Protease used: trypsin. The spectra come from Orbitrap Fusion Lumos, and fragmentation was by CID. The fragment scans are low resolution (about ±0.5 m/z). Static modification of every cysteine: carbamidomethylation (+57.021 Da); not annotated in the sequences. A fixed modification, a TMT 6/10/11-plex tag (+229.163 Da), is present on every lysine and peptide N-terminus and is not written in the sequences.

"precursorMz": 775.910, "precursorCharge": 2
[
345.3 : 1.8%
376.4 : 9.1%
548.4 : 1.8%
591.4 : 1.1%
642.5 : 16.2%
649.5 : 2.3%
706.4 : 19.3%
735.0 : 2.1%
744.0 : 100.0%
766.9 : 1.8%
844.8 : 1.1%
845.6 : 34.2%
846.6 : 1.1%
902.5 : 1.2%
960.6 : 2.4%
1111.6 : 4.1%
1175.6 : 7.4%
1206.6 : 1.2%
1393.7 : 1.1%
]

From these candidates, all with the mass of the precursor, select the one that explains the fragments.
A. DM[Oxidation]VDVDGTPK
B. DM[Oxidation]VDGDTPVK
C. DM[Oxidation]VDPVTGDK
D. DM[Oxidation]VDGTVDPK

C, that is, DM[Oxidation]VDPVTGDK. Matches among the b and y ions: 8 for A, 8 for B, 11 for C and 8 for D.

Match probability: 99%
Peak labels:
376.4: y1
548.4: y3
649.5: y4
845.6: y6
960.6: y7
345.3: b1
591.4: b3
706.4: b4
902.5: b6
1175.6: b9
846.6: y6 isotope